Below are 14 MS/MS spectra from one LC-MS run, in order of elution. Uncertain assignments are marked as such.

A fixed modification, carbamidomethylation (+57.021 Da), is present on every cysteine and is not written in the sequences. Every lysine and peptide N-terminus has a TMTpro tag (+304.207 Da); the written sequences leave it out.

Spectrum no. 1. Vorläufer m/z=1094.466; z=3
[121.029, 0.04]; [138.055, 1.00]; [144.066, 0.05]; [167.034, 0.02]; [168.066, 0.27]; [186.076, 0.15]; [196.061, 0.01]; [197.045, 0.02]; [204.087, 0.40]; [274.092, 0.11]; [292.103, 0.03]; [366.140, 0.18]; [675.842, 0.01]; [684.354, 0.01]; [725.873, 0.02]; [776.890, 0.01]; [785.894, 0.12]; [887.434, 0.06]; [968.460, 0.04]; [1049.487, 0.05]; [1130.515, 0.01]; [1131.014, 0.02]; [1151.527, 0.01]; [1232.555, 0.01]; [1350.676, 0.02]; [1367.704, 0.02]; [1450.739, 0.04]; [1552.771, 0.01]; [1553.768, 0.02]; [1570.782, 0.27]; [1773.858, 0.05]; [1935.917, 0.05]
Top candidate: no confident match

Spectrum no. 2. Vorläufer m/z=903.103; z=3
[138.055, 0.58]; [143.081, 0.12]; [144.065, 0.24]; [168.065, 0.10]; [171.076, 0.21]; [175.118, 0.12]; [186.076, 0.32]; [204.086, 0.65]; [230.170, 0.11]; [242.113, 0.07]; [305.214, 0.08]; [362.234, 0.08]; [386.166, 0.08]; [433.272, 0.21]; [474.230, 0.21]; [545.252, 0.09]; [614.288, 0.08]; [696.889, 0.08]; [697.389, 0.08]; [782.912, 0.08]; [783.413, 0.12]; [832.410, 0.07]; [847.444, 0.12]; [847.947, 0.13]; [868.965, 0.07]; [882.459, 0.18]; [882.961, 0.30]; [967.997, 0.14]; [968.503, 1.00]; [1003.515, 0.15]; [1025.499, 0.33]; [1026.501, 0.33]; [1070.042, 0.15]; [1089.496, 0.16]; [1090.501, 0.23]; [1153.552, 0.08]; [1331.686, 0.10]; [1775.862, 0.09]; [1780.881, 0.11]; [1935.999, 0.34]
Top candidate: unassigned

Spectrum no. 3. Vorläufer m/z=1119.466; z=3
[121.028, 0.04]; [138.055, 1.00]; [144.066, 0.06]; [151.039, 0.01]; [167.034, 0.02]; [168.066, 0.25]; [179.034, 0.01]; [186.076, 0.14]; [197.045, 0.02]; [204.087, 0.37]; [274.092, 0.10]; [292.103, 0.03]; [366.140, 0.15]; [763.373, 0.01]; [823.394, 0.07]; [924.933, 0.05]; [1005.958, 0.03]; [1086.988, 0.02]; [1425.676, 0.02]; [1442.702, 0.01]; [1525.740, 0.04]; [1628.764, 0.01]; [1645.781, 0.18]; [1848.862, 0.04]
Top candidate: unidentified

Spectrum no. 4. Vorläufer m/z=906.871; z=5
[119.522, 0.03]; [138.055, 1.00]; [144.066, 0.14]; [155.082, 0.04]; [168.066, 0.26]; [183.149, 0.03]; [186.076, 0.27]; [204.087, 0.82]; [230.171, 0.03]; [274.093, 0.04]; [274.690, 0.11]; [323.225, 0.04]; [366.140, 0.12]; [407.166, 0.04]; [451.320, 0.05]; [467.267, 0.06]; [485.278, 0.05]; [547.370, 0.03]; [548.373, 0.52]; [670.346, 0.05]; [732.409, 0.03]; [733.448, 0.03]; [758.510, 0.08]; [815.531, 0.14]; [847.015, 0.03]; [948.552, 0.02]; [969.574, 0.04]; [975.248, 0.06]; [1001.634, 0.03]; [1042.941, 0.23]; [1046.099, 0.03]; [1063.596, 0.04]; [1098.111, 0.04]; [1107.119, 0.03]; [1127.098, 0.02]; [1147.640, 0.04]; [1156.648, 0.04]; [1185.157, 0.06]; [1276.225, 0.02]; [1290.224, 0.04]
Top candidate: KLHINHNNLTESVGPLPK, glycosylated (about 1607 Da of glycan, composition uncertain) (0.90)
Matched peaks: 138.055 [HexNAc fragment oxonium], 144.066 [HexNAc fragment oxonium], 155.082 [int. GP], 168.066 [HexNAc-2H2O oxonium], 186.076 [HexNAc-H2O oxonium], 204.087 [HexNAc oxonium], 274.690 [y2(2+)], 366.140 [HexHexNAc oxonium], 451.320 [y1], 548.373 [y2], 733.448 [b7(2+)], 758.510 [y4], 815.531 [y5], 847.015 [b9(2+)], 975.248 [Y0(3+)], 1001.634 [y7], 1042.941 [Y1(3+)], 1046.099 [b13-H2O(2+)]

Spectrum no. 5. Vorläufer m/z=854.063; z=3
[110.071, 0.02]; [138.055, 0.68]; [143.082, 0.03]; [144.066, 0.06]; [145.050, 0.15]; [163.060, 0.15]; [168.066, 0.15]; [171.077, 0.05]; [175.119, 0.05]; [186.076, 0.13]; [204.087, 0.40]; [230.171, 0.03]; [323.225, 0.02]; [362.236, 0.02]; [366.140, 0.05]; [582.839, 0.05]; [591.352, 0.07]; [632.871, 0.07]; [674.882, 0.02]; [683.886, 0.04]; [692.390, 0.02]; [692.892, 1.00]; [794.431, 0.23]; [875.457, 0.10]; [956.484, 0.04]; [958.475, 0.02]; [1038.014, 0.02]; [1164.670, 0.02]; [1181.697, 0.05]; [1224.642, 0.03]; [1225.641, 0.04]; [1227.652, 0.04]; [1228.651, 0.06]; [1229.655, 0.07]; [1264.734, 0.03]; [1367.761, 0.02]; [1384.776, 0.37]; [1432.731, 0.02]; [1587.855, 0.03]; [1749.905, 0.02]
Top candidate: unassigned

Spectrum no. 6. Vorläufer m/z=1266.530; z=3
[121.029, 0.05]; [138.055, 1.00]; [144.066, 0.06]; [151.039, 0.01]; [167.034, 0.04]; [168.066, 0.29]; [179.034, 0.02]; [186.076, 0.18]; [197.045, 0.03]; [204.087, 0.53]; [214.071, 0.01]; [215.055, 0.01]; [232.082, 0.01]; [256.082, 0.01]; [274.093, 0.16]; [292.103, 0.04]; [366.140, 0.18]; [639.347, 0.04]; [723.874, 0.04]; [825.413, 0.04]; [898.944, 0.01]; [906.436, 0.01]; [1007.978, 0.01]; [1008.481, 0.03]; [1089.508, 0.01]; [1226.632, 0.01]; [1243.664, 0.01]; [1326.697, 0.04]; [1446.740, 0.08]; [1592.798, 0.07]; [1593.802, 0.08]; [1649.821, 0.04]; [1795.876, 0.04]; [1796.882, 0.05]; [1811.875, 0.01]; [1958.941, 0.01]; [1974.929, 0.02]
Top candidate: not identified

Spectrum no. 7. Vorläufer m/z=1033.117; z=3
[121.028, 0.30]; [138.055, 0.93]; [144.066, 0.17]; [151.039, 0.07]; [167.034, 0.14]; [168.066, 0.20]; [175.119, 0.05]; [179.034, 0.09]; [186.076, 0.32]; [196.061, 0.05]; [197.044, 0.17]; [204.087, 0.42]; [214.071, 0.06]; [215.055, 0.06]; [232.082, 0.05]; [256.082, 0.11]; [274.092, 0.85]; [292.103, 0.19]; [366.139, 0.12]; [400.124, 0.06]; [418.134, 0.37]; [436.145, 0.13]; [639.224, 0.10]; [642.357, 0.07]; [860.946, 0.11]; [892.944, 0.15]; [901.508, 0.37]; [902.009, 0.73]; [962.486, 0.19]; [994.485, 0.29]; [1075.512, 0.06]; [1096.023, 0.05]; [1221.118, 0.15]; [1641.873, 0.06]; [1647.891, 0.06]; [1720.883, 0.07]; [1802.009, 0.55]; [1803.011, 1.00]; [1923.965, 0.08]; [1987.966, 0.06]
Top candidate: no reliable match

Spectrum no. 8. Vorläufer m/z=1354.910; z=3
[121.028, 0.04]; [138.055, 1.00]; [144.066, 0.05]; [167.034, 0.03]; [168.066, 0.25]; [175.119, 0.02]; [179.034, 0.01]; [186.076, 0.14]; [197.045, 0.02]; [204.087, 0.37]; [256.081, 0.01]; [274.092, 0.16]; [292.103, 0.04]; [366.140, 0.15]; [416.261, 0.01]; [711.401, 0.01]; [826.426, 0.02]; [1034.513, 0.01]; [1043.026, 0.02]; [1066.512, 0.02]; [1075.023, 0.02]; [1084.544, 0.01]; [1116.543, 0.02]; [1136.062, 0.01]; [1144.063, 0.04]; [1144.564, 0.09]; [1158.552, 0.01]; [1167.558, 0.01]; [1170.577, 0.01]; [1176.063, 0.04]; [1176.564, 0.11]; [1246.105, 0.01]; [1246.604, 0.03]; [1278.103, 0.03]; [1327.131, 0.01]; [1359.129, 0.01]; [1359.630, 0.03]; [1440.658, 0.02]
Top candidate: not identified

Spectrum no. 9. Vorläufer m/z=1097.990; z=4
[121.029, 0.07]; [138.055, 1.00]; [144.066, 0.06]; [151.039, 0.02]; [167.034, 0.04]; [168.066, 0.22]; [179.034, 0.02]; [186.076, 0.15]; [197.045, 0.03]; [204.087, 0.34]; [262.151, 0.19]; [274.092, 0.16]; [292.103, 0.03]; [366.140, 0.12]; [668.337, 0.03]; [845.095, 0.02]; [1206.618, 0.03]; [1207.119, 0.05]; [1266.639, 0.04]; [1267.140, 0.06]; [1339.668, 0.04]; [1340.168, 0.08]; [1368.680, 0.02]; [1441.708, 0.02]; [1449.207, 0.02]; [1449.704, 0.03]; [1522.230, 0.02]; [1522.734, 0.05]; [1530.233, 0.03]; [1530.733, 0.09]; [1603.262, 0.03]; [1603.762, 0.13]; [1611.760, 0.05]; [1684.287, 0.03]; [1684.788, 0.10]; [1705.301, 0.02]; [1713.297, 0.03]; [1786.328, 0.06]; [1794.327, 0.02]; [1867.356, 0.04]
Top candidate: no peptide assigned

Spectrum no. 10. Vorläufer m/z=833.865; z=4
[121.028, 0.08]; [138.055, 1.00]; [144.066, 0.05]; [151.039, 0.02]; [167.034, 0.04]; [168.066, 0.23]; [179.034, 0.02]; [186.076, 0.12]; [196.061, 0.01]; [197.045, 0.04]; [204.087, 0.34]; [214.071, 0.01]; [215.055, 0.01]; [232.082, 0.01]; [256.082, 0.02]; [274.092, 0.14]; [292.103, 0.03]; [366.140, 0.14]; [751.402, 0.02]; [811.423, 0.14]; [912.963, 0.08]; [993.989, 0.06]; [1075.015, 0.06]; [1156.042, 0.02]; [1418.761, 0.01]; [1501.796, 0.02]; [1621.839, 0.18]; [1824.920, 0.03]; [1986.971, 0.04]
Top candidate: no confident match

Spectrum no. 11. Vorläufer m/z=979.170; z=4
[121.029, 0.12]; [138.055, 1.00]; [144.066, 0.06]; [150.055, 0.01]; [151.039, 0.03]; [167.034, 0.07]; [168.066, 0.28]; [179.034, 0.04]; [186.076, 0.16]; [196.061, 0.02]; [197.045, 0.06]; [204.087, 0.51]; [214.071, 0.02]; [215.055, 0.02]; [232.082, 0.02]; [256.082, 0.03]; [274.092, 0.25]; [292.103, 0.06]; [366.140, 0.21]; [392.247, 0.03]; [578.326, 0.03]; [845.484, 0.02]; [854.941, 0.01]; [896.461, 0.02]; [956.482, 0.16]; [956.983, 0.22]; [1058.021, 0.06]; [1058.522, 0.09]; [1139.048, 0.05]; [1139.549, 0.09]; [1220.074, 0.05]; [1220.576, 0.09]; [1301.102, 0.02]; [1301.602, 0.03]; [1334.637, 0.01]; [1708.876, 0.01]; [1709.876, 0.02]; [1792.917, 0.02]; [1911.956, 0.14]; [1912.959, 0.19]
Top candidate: SWPAVGN(+2204.77)CSSALR (0.90)
Monoisotopic mass: 3912.6412 Da
Backbone bonds with an ion: 3 of 12
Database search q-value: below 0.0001
Protein match: Hemopexin (HPX, P02790)
Matched peaks: 138.055 [HexNAc fragment oxonium], 144.066 [HexNAc fragment oxonium], 168.066 [HexNAc-2H2O oxonium], 186.076 [HexNAc-H2O oxonium], 204.087 [HexNAc oxonium], 274.092 [NeuAc-H2O oxonium], 292.103 [NeuAc oxonium], 366.140 [HexHexNAc oxonium], 392.247 [b1], 578.326 [b2], 845.484 [b5], 854.941 [Y0(2+)], 956.482 [Y1(2+)], 956.983 [Y1(2+) M+1], 1058.021 [Y2(2+)], 1058.522 [Y2(2+) M+1], 1139.048 [Y3(2+)], 1139.549 [Y3(2+) M+1], 1220.074 [Y4(2+)], 1220.576 [Y4(2+) M+1], 1301.102 [Y5(2+)], 1301.602 [Y5(2+) M+1], 1708.876 [Y0], 1709.876 [Y0 M+1], 1911.956 [Y1], 1912.959 [Y1 M+1]

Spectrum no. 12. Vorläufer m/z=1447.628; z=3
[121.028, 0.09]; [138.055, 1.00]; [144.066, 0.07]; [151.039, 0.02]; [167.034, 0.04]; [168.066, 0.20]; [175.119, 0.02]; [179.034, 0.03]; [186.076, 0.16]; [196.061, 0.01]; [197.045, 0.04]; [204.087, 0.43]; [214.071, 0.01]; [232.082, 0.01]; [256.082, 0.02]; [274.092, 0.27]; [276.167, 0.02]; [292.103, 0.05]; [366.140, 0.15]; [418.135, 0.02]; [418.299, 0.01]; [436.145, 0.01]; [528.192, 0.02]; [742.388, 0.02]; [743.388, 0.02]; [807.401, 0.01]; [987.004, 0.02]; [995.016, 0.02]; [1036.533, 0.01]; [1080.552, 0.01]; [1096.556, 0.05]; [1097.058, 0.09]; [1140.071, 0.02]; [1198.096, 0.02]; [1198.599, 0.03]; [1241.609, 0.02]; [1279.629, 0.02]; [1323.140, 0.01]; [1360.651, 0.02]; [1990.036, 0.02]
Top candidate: VCQDCPLLAPLNDTR carrying about 2264 Da of N-glycan of unsettled composition, taking the precursor as the M+1 isotope peak (0.90)
Matched peaks: 138.055 [HexNAc fragment oxonium], 144.066 [HexNAc fragment oxonium], 168.066 [HexNAc-2H2O oxonium], 175.119 [y1], 186.076 [HexNAc-H2O oxonium], 204.087 [HexNAc oxonium], 276.167 [y2], 366.140 [HexHexNAc oxonium], 528.192 [Hex2HexNAc oxonium], 807.401 [b4], 1140.071 [Y1(2+)], 1241.609 [Y2(2+)]

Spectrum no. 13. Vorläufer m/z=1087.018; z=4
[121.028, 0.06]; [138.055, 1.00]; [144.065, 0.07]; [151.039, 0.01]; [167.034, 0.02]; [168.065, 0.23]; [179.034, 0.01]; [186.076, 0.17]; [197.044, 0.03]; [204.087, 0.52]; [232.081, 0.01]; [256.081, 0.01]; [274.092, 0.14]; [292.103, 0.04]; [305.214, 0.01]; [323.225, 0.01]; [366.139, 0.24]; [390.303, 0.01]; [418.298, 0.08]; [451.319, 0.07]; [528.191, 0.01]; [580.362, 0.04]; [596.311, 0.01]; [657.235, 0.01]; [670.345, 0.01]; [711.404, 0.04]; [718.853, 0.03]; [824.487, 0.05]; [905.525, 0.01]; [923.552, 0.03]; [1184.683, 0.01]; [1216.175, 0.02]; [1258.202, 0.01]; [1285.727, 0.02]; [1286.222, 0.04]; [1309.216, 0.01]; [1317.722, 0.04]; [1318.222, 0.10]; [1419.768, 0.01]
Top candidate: LPYQGN(+1913.68)ATM(+15.99)LVVLMEK (0.90)
Monoisotopic mass: 4344.0282 Da
Backbone bonds with an ion: 6 of 15
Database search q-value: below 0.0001
Protein match: Protein Z-dependent protease inhibitor (SERPINA10, Q9UK55)
Matched peaks: 138.055 [HexNAc fragment oxonium], 144.065 [HexNAc fragment oxonium], 168.065 [HexNAc-2H2O oxonium], 186.076 [HexNAc-H2O oxonium], 204.087 [HexNAc oxonium], 274.092 [NeuAc-H2O oxonium], 292.103 [NeuAc oxonium], 305.214 [cleaved tag], 366.139 [HexHexNAc oxonium], 390.303 [a1], 418.298 [b1], 451.319 [y1], 528.191 [Hex2HexNAc oxonium], 580.362 [y2], 657.235 [HexHexNAcNeuAc oxonium], 711.404 [y3], 824.487 [y4], 923.552 [y5], 1216.175 [Y0(2+)], 1317.722 [Y1(2+)], 1318.222 [Y1(2+) M+1]

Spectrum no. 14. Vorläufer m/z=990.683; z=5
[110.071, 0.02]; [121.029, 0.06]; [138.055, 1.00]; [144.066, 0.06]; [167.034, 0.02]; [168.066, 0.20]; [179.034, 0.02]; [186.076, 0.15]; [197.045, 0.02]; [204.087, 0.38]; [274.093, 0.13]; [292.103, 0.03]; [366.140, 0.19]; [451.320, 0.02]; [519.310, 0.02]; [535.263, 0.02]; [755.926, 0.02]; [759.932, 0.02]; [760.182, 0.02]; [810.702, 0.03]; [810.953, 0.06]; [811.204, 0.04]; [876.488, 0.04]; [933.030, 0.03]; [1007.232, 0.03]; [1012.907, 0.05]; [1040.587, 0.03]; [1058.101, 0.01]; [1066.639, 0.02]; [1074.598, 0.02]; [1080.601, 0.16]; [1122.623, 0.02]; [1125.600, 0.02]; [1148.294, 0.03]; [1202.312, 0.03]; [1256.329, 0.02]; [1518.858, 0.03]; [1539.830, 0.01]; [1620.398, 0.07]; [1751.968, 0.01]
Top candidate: not identified

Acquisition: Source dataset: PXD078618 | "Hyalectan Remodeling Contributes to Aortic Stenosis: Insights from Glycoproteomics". Organism of origin: Homo sapiens. Glycoproteomic profiling of human aortic valve leaflets to study extracellular matrix and proteoglycan (hyalectan) remodeling in calcific aortic valve disease. Control valves from transplant donors were compared with noncalcified and calcified regions of diseased valves, multiplexed by TMTpro labelling with a pooled reference channel. Experimental condition: material: aortic valve leaflet; extract: guanidine HCl extract, glycopeptide enriched (HILIC-Z); multiplexed groups: control valve, noncalcified and calcified regions of diseased valve, pooled reference. Digested with trypsin. Fragment spectra were generated by HCD and measured on Orbitrap Ascend.